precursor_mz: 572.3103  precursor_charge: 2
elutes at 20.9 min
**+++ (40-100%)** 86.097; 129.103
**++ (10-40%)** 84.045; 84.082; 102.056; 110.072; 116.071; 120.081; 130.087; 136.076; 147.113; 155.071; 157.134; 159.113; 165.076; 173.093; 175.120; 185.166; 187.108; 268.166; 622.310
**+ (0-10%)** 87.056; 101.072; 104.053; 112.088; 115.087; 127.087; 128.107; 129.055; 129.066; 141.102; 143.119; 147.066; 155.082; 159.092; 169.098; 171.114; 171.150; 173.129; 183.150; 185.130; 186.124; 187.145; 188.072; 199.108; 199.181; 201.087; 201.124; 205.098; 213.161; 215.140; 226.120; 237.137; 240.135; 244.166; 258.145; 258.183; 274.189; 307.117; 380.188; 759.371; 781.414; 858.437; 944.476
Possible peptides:
1. VSVVHFWNR 99%
Modified residues: none
Theoretical neutral mass: 1142.5985 Da
Precursor error: +6.6 ppm
Intensity explained: 26%
Bond coverage: 5 of 8
Protein: Putative Vitamin B12 transporter BtuB (NITMOv2_1830, A0A0K2GBC1)
Location: 497-505
Taxon: Nitrospira moscoviensis
Neutral mass: 1142.606 Da
Order not fixed by the main ion series: V1-S2, F6-N8
Peak assignments: 175.120: y1; 110.072: H immonium; 120.081: F immonium; 159.113: a2; 187.108: b2; 268.166: b3-H2O; 622.310: y4; 759.371: y5; 112.088: R-NH3 immonium; 380.188: y5++; 159.092: W immonium; 87.056: N immonium; 169.098: b2-H2O; 258.183: a3; 858.437: y6

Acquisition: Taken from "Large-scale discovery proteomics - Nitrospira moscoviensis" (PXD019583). The sample comes from Nitrospira moscoviensis. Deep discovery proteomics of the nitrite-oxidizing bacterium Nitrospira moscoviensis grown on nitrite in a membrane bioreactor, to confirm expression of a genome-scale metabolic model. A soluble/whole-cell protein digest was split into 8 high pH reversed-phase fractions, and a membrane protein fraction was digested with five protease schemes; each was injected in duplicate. Sample conditions: strain: M-1; genome: NZ_CP011801.1; material: cells; medium: NOB mineral salts medium with nitrite; setting: membrane bioreactor, steady state; extract: membrane protein fraction (DDM solubilised). Protease for the digest: trypsin. Measured on Q Exactive.